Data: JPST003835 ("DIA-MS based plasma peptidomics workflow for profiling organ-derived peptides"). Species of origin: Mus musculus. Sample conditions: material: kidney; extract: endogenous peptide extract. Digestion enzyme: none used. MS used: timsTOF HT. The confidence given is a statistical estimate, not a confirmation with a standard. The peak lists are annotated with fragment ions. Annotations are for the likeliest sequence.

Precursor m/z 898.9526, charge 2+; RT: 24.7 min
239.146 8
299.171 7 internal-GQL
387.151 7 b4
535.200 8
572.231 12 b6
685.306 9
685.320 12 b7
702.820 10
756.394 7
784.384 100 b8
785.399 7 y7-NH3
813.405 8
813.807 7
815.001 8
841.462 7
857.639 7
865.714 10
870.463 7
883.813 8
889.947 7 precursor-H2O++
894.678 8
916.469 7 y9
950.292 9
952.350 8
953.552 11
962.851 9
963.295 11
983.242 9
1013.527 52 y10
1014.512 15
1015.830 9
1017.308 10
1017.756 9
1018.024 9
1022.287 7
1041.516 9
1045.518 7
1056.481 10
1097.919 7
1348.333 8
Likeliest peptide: DPSSGQLVPGGVVEEAKQ 90%
Formula: C76H125N21O29
Cleavages seen: 5 of 17
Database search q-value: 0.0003
Protein match: 2-iminobutanoate/2-iminopropanoate deaminase (Rida, P52760)
Observed mass: 1795.891 Da
Residues whose order the peaks leave open: D1-S4, G5-Q6, G10-Q18